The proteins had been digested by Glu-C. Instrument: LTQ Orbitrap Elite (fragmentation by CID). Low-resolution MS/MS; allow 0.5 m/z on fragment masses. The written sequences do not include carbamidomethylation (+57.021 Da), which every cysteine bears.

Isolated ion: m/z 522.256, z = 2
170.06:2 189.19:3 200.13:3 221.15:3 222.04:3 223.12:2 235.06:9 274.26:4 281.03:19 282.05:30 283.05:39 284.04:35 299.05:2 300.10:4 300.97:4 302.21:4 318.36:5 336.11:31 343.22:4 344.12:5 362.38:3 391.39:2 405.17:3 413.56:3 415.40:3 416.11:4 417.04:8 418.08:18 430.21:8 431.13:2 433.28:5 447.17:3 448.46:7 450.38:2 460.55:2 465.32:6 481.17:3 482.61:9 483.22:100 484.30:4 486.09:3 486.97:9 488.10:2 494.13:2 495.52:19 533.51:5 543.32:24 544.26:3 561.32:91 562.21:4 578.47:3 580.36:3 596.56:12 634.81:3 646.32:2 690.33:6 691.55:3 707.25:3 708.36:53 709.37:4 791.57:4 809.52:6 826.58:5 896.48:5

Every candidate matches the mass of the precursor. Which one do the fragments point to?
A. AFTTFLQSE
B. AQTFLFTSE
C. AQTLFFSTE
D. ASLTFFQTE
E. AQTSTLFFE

Option B, AQTFLFTSE.

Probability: 0.99
Assigned peaks: {"200.13": "b2", "235.06": "y2", "336.11": "y3", "430.21": "b4-18", "483.22": "y4", "484.30": "y4 isotope", "543.32": "b5-18", "561.32": "b5", "562.21": "b5 isotope", "690.33": "b6-18", "708.36": "b6", "709.37": "b6 isotope", "809.52": "b7", "896.48": "b8"}